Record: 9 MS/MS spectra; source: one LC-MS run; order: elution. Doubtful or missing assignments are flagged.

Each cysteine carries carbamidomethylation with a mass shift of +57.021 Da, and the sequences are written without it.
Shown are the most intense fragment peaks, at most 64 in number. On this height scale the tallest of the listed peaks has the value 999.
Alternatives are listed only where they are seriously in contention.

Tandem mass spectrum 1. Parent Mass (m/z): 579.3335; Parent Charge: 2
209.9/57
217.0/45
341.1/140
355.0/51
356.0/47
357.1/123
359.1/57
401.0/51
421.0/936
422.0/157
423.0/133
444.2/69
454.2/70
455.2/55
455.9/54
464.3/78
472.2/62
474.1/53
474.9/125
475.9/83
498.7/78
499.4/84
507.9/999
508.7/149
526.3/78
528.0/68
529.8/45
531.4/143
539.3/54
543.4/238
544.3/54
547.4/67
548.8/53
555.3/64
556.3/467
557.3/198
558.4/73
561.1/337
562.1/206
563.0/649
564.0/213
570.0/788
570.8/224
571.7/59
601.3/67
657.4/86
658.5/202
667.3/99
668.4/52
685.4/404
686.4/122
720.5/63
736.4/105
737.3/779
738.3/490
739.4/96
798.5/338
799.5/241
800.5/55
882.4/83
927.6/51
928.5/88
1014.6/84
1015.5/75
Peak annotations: y9++ (507.9); p-H2O++ (570.0); y5+ (556.3); y6+ (685.4); y7+ (798.5); y10++ (543.4); y5+ 13C (557.3); b4-H2O+ (341.1); y6+ 13C (686.4); y6-H2O+ (667.3); y9+ (1014.6); b9+ (882.4); y8++ (464.3); b5-H2O+ (454.2); a5+ (444.2); b6+ (601.3); b5+ (472.2); b4+ (359.1); y5-NH3+ (539.3); y8+ (927.6)
Call: AASEIEPALKK via the M+1 peak
Confidence in the match: 99%

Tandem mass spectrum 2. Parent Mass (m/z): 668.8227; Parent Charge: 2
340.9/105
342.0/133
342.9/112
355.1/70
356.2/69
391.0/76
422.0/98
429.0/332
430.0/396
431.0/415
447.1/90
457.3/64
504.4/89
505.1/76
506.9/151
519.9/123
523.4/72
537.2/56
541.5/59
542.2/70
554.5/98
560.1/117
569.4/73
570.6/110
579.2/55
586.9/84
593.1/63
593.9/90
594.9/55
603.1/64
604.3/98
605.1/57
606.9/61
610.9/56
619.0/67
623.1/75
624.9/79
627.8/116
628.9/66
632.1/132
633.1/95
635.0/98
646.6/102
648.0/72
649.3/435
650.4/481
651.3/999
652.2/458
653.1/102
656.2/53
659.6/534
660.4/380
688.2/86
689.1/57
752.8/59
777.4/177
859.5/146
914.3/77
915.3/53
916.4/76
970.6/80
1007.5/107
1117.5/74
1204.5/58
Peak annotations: p-H2O++ (659.6); y6+ (649.3); b4+ (431.0); y7+ (777.4); b5+ (560.1); y9+ (1007.5); y9++ (504.4); b6+ (688.2); b9+ (970.6); b10+ (1117.5); b5-H2O+ (542.2); b11+ (1204.5)
Call: IDTTEKPGQFSN
Confidence in the match: 99%

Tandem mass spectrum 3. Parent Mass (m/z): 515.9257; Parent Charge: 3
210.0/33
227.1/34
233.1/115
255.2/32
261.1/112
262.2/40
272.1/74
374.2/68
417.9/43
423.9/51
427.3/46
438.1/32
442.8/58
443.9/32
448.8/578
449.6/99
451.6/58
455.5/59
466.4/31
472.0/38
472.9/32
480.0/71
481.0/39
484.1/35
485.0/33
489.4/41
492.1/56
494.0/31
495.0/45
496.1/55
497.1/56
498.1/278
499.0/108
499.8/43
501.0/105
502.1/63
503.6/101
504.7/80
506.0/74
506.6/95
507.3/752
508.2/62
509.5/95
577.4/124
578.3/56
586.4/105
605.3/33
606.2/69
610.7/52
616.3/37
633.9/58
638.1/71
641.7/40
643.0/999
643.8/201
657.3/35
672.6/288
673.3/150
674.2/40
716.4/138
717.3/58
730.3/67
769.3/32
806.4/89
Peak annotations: y11++ (643.0); b6+ or y12++ (716.4); a2+ (233.1); b2+ (261.1); y10++ or b5-NH3+ (586.4)
Call: LFIQTIDADHEDK via the M+1 peak
Confidence in the match: 90%

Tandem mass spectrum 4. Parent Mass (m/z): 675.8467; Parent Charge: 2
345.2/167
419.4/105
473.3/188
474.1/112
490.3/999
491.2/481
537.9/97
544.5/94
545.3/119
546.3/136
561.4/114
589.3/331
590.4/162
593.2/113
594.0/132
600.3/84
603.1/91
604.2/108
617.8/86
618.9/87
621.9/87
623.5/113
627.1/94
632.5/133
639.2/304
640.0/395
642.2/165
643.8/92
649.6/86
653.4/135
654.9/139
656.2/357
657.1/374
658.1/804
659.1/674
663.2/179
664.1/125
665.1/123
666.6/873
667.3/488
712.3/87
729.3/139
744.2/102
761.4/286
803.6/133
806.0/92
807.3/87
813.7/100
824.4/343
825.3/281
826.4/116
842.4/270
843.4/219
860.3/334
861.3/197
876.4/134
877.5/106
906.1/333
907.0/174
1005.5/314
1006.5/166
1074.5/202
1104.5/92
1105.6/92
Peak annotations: y4+ (490.3); p-H2O++ (666.6); p-NH3++ (667.3); b8+ (860.3); y5+ (589.3); y9+ (1005.5); b7+ (761.4); b8-H2O+ (842.4); b8+ 13C (861.3); b3+ (345.2); y9+ 13C (1006.5); y5+ 13C (590.4); y8+ (876.4); b4+ (474.1); y10+ (1104.5)
Call: NMVESLSVPAFR via the M+1 peak
Confidence in the match: 98%

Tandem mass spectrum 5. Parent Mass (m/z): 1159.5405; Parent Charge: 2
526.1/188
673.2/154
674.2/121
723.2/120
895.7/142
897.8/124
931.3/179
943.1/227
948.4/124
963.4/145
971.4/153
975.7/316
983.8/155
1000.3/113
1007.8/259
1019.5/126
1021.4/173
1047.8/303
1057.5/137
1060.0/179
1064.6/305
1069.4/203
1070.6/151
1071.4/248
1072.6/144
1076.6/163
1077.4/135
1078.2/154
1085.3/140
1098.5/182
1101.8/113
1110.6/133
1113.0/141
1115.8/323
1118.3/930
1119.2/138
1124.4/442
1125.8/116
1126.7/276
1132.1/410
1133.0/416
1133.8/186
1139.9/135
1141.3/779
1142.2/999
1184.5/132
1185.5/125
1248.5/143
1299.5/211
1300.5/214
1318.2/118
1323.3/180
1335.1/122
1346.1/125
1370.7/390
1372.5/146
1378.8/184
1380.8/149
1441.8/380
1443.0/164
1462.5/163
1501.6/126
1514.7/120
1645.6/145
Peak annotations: y14+ (1370.7); y15+ (1441.8); y13+ 13C (1300.5); y13+ (1299.5); y11+ (1069.4); b4-NH3+ (526.1); y7+ or b5-NH3+ (673.2); y11+ 13C (1070.6); b11+ (1248.5); y12+ (1184.5); b9-H2O+ (1000.3)
Call: QVWEFDAAADDPDALAAVDAAR via the M+1 peak
Confidence in the match: 90%

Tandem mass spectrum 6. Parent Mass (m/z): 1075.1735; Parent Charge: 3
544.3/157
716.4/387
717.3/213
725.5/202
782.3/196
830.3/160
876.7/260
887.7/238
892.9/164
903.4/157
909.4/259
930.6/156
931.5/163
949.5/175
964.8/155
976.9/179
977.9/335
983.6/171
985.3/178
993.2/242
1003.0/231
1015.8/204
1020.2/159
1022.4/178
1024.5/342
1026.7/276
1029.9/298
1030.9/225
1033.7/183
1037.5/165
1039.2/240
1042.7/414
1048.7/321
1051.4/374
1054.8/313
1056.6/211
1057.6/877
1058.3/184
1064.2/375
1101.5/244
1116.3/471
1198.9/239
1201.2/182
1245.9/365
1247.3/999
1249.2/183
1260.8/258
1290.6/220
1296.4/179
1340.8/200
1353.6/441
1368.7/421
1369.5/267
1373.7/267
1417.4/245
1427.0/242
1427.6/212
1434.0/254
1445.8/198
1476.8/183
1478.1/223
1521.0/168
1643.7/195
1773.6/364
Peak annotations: y22++ (1247.3); y20++ (1116.3); y12+ (1353.6); y25++ (1368.7); y7+ (716.4); b17+ (1773.6); b17++ (887.7); y7+ 13C (717.3); b14-H2O+ (1427.6); b25++ (1340.8); y27++ (1476.8); b16++ (830.3); y18-H2O++ (1020.2); y5+ (544.3); y9+ (930.6)
Call: GTLTDGSVFDSSYDRGDPFEFTLGN[+0.9840]GQVIK
Confidence in the match: 85%

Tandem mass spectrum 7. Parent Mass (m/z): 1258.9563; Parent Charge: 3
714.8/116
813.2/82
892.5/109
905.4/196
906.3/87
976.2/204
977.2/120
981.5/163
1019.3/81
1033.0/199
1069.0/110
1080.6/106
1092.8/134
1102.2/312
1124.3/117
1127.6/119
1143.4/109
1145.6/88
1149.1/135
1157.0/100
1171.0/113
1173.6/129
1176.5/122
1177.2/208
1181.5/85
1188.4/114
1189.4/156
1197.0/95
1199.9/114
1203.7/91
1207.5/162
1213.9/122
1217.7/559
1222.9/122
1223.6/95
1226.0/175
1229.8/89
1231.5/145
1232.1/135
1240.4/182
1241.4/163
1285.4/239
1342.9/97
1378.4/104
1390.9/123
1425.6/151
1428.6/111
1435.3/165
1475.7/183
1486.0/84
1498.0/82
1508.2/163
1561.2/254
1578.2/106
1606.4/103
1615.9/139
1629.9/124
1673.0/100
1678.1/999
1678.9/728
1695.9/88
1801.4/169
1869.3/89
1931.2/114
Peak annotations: b32++ (1678.1); b24++ (1285.4); b18++ (976.2); b19++ (1033.0); y8+ (905.4); y14+ (1475.7); b22++ (1207.5); b13+ (1425.6); b30++ (1578.2); b25++ (1342.9); y8+ 13C (906.3)
Call: RVEPTAPESGCLQPSDIILSFDGVDIANDGTVPFR via the M+2 peak
Confidence in the match: 85%

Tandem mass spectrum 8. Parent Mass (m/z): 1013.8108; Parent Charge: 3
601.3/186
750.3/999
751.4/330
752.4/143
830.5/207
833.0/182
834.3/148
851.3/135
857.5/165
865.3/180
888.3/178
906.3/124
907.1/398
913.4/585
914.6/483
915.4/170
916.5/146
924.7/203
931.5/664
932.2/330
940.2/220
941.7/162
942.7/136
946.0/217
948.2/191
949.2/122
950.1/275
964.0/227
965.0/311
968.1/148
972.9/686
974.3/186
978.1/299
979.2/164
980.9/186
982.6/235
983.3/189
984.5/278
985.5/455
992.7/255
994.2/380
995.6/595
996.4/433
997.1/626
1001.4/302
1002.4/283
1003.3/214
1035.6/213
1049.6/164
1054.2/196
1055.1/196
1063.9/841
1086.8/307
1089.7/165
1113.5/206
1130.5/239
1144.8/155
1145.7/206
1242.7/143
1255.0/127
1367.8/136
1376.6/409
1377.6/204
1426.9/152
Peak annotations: y6+ (750.3); b20++ (1063.9); y7+ (913.4); b13+ or y24++ (1376.6); b17++ (907.1); y6+ 13C (751.4); b10+ (1001.4); y8+ (984.5); b11+ (1130.5); y9+ (1113.5); b6+ (601.3)
Call: TGEVLTDEGVEFVSEYGIEAYPFTTER via the M+1 peak
Confidence in the match: 90%

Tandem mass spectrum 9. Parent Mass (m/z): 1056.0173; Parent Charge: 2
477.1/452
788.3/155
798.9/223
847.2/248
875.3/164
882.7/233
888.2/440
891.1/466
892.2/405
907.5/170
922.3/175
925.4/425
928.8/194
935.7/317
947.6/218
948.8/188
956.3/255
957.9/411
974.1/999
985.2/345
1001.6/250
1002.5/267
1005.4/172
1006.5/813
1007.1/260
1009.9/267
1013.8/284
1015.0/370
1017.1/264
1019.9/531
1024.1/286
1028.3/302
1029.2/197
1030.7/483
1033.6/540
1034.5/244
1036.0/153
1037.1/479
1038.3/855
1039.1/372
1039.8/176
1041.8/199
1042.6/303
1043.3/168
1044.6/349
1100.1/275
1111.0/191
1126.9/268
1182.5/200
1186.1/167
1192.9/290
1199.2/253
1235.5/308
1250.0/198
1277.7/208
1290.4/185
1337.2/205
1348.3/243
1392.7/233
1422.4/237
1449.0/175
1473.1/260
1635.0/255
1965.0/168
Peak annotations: y9+ (1033.6); y4+ (477.1); y11+ (1235.5); y7+ (847.2); y9+ 13C (1034.5); b13+ (1392.7); b8+ (875.3); b7+ (788.3)
Call: DLILSVM[+15.9949]SAMGEEQICAVK via the M+1 peak
Confidence in the match: 40%

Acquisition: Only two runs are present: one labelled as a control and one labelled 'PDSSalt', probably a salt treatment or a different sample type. Protease: trypsin. The fragments were produced by CID. Fragment masses are of low resolution, good to about 0.5 m/z.